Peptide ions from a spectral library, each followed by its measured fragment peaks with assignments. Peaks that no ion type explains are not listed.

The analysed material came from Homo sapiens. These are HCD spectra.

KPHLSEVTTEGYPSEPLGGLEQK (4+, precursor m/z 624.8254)
129.10 (54) <y1-H2O>
136.08 (237) <Y immonium>
147.11 (35) <y1>
167.08 (79) <PS-H2O internal>
183.11 (35) <LS-H2O internal>
183.15 (96) <PL-CO internal>
185.09 (37) <PS internal>
201.12 (36) <LS internal>
211.14 (52) <PL internal>
226.15 (88) <b2>
228.13 (518) <LGG internal>
275.17 (49) <y2>
296.12 (156) <PSE-H2O internal>
314.13 (157) <PSE internal>
341.22 (535) <LGGL internal>
386.20 (35) <y3-H2O>
396.22 (52) <b7(2+)>
421.24 (999) <y8(2+)>
446.75 (77) <b8(2+)>
488.27 (59) <b9-H2O(2+)>
552.79 (35) <b10-H2O(2+)>
556.31 (264) <y5-H2O>
561.79 (76) <b10(2+)>
568.80 (79) <y11-H2O(2+)>
574.32 (94) <y5>
577.81 (242) <y11(2+)>
590.30 (201) <b11(2+)>
613.33 (398) <y6-H2O>
631.34 (547) <y6>
662.83 (60) <b12-H2O(2+)>
671.84 (394) <b12(2+)>
720.36 (69) <b13(2+)>
743.36 (82) <y14-H2O(2+)>
744.43 (122) <y7>
754.87 (105) <b14-H2O(2+)>
755.37 (118) <b14-NH3(2+)>
763.88 (73) <b14(2+)>
791.45 (79) <b7>
819.39 (180) <b15-H2O(2+)>
828.40 (348) <b15(2+)>
841.48 (550) <y8>
892.49 (46) <b8>
970.52 (40) <y9>
1154.61 (73) <y11>
1179.60 (65) <b11>
1342.66 (128) <b12>
Certainty: fairly confident, 90%